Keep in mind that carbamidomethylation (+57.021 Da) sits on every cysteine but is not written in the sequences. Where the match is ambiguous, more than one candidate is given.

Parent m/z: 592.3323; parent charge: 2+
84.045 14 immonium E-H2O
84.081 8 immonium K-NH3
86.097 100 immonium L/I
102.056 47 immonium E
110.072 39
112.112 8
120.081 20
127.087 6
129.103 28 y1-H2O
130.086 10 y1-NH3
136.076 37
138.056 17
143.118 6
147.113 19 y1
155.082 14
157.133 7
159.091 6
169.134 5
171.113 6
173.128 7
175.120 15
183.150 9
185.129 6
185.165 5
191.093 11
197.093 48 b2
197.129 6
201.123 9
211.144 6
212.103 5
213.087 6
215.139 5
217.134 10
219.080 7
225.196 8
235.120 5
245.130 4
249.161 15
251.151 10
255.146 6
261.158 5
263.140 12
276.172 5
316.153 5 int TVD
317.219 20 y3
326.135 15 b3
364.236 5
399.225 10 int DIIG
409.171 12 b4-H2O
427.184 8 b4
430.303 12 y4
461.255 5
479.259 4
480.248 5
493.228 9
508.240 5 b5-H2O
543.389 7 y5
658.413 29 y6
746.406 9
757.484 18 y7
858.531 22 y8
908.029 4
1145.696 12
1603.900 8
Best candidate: VN[Ammonia-loss]ETVDIIGIK, favoured

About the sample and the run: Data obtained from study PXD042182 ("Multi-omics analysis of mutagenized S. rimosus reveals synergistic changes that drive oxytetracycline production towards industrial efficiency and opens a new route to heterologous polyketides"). Sample species: Streptomyces rimosus subsp. rimosus. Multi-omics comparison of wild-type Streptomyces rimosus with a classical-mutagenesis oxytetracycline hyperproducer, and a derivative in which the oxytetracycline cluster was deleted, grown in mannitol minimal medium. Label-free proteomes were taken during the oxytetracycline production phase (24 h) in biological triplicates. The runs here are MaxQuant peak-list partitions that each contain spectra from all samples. Recorded for this sample: material: cells. Proteins were proteolysed with trypsin. Measured on Q Exactive HF. Fragment m/z values are singly charged equivalents where a charge could be assigned, and as recorded otherwise.